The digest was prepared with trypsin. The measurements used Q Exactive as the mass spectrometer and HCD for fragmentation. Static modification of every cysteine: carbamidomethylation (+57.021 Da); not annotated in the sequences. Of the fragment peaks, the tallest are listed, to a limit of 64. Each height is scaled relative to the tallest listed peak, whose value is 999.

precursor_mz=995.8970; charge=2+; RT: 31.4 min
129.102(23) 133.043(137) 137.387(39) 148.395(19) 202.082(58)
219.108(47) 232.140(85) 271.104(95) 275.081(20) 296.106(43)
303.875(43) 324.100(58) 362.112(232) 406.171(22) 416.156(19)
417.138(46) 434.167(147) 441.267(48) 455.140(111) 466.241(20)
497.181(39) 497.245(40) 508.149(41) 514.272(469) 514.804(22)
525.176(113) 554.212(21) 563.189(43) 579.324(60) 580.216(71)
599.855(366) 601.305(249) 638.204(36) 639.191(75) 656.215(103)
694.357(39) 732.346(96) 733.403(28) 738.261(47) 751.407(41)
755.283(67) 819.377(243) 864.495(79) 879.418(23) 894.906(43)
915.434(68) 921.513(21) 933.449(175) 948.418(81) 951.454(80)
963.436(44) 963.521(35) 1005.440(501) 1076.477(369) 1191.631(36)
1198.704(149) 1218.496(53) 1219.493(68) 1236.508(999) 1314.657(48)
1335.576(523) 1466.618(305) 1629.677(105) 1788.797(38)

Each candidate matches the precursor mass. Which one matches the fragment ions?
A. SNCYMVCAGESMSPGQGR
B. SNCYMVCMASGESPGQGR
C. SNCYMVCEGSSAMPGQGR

SNCYMVCAGESMSPGQGR, candidate A. Matched b and y ions by option: 17 for A, 13 for B and 12 for C.

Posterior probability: 99%
Identified fragments: 133.043: Imm-C(cam); 202.082: b2; 232.140: y2; 275.081: internal NC; 296.106: internal CY-CO; 324.100: internal CY; 362.112: b3; 455.140: internal CYM; 497.181: a4; 497.245: y5-NH3; 508.149: b4-NH3; 514.272: y5; 525.176: b4; 554.212: internal CYMV; 601.305: y6; 638.204: b5-H2O; 639.191: b5-NH3; 656.215: b5; 732.346: y7; 738.261: b6-NH3; 755.283: b6; 819.377: y8; 948.418: y9; 1005.440: y10; 1076.477: y11; 1218.496: y12-H2O; 1219.493: y12-H2O 13C; 1236.508: y12; 1335.576: y13; 1466.618: y14; 1629.677: y15